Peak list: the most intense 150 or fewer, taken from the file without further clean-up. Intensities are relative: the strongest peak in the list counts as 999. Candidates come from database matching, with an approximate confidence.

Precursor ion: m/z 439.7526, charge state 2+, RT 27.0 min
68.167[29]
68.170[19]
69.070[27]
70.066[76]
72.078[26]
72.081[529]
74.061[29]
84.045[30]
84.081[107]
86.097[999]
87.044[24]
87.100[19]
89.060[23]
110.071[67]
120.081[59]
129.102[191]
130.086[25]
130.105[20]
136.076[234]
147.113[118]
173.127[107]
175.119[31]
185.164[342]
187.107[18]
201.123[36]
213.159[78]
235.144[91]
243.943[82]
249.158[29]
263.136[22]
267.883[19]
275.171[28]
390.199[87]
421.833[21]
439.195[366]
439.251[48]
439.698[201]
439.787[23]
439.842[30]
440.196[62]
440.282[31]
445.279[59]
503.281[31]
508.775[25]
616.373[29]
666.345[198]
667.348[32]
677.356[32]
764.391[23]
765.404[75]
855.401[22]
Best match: IVYLNEK - 0.99
Mods: none
Calculated mass: 877.4909 Da
Precursor error: -0.3 ppm
Explained intensity: 62%
Cleavages seen: 4 of 6
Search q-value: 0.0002
Species: Saccharomyces cerevisiae
Order taken from the database: I1-V2, N5-E6
Marked peaks: 72.081 immonium V | 84.045 immonium E-H2O | 84.081 immonium K-NH3 | 86.097 immonium L/I | 87.100 immonium L/I 13C | 129.102 y(1)-H2O+ | 130.086 y(1)-NH3+ | 130.105 y(1)-H2O+ 13C | 136.076 immonium Y | 147.113 y(1)+ | 185.164 a(2)+ | 213.159 b(2)+ | 390.199 y(3)+ | 503.281 y(4)+ | 666.345 y(5)+ | 667.348 y(5)+ 13C

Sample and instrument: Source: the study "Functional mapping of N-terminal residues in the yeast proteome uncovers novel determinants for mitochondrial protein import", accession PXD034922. Derived from Saccharomyces cerevisiae. The study tests whether N-terminal acetyltransferases NatA, NatB and NatC bind translating ribosomes that make specific sets of proteins, especially mitochondrial precursors for NatC. Protein A-tagged catalytic subunits (Ard1p, Nat3p, Mak3p) were immunoprecipitated by selective translating ribosome affinity purification, with an untagged strain as control. Co-purified proteins were identified by label-free LC-MS/MS in two independent experiments. Sample conditions: strain: BY4741; material: cells; genotype: ARD1-protein A tagged; treatment: bait Ard1p (NatA); extract: IgG affinity purification of translating ribosomes (sel-TRAP). Digest: trypsin. Measured on Q Exactive (HCD).